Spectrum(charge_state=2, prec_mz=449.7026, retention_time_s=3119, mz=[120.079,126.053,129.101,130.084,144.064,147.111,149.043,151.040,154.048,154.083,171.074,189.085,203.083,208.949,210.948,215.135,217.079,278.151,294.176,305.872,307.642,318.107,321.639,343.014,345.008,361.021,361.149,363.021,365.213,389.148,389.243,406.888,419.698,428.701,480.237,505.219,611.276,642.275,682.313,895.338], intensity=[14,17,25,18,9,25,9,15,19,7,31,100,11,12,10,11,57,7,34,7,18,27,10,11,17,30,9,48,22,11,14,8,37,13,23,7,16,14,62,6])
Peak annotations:
- 120.079: imm(F)
- 129.101: y1-H2O
- 130.084: y1-NH3
- 147.111: y1
- 189.085: a2
- 203.083: int AM
- 217.079: b2
- 294.176: y2
- 318.107: int AMD
- 365.213: y3
- 480.237: y4
- 611.276: y5
- 682.313: y6
Proposed peptide: SEAMDAFK (prob. 0.99)
Modifications: none
Theoretical neutral mass: 897.3902 Da
Explained intensity: 52%

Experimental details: The sample: organism: Nicotiana benthamiana. The enzyme used for digestion was trypsin. Fragmentation: HCD; instrument: Orbitrap Exploris 480.